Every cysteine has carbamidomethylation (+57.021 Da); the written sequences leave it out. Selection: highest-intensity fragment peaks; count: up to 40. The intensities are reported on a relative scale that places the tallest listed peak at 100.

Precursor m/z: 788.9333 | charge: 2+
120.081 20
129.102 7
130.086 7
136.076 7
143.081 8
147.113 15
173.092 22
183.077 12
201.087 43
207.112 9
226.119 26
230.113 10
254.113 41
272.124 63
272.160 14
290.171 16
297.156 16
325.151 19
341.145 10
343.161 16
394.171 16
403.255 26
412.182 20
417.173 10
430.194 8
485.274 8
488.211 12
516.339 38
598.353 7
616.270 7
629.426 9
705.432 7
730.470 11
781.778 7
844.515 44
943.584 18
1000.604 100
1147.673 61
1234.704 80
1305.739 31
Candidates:
  EAAASFGVNTILLE[+14.0157]K - 90%
Chemical formula: C71H117N17O23; Monoisotopic mass: 1575.8508 Da; Precursor error: +0.8 ppm; Matched intensity: 85%; Cleavages seen: 13 of 14; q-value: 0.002; Neutral mass: 1575.852 Da
Peak identities: 120.081 -> imm F, 129.102 -> y1-18, 130.086 -> y1-17, 143.081 -> int AA, 147.113 -> y1, 173.092 -> a2, 183.077 -> b2-18, 201.087 -> b2, 230.113 -> int AAS, 254.113 -> b3-18, 272.124 -> b3, 272.160 -> y2-18, 290.171 -> y2, 325.151 -> b4-18, 343.161 -> b4, 403.255 -> y3, 412.182 -> b5-18, 430.194 -> b5, 516.339 -> y4, 616.270 -> b7-18, 629.426 -> y5, 730.470 -> y6, 844.515 -> y7, 943.584 -> y8, 1000.604 -> y9, 1147.673 -> y10, 1234.704 -> y11, 1305.739 -> y12

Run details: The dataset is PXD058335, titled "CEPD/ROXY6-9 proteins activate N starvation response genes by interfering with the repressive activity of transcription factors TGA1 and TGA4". Organism(s): Arabidopsis thaliana. Recorded for this sample: strain: Col-0; material: root; treatment: biotin 150 µM, 1 h; extract: streptavidin pull-down of biotinylated proteins. Peptides were generated by digestion with trypsin. Data acquired on Q Exactive HF. The software merged each recognised isotope cluster into one peak at charge 1.